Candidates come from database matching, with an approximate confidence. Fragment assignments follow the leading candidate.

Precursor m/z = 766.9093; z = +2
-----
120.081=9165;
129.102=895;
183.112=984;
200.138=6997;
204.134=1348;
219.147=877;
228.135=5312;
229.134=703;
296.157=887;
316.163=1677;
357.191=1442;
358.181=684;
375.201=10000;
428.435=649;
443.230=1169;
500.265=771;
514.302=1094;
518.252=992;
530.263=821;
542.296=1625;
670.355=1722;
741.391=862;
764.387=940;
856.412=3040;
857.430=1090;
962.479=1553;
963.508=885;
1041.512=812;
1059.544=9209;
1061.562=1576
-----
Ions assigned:
mz,ion
120.081,Imm-F
129.102,y1-H2O
200.138,a2
204.134,y2
228.135,b2
296.157,int. PPT
357.191,b3-H2O
358.181,b3-NH3
375.201,b3
443.230,int. PPTF
518.252,y5
542.296,int. PPTFV
670.355,int. PPTFVQ
764.387,y7
962.479,y9
1059.544,y10
ID: NLFVPPTFVQADGK, 50%; alternatively NIFVPPTFVQADGK, 50%
The I/L forms fit the peaks equally well.

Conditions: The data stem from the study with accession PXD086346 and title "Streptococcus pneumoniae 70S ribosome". Source species: Streptococcus pneumoniae TIGR4. Recorded for this sample: strain: TIGR4; material: purified 70S ribosome; extract: in-gel trypsin digest, three gel slices. The proteins had been digested by trypsin. Spectra from Q Exactive HF.